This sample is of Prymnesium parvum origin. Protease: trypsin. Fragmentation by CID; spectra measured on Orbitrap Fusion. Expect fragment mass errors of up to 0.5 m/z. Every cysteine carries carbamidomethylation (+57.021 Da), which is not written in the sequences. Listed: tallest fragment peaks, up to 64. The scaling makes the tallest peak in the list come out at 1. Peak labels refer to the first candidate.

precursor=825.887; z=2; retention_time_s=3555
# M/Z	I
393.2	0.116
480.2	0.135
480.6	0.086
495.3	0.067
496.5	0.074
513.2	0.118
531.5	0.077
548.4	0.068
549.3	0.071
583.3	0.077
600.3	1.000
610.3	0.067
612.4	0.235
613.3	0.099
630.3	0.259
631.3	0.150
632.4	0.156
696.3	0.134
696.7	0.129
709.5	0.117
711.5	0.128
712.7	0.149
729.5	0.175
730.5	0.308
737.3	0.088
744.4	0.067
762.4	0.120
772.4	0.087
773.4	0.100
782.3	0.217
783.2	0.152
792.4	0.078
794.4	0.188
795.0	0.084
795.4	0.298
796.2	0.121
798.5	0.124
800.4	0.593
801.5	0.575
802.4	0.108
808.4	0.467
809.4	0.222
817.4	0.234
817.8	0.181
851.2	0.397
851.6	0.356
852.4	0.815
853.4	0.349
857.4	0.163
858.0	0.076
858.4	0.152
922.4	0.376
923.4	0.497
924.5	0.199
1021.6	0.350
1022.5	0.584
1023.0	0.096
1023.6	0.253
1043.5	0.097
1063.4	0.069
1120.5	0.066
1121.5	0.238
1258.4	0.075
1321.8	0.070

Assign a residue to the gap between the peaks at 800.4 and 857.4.
Between the peaks lies a gap of 57.0, matching glycine (G), for which the residue mass is 57.0.

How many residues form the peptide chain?
17 residues long.

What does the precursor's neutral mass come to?
1649.759 Da; that is (m/z − 1.00728) times 2.

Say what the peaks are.
y3 +MSR 393.2
y4 +S 480.2
y6 +QE 737.3
y7 +G 794.4
y8 +G 851.6
y9 +A 922.4
y10 +V 1021.6
y11 +V 1120.5
y14^2+ +ASL 696.3
b7 630.3
b8 +V 729.5
b9 +A 800.4
b10 +G 857.4
b6-H2O 513.2
b7-H2O 612.4
b9-H2O or y16^2+ 782.3
b7-H2O isotope 613.3

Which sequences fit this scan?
{"SGDASLVVAGGQESMSR": "99%"}

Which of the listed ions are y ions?
y3, y4, y6, y7, y8, y9, y10, y11 and y14.

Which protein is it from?
Acetyl-CoA C-acetyltransferase (AB1Y20_007830, A0AB34IS07), residues 108 to 124.

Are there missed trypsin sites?
Count: 0.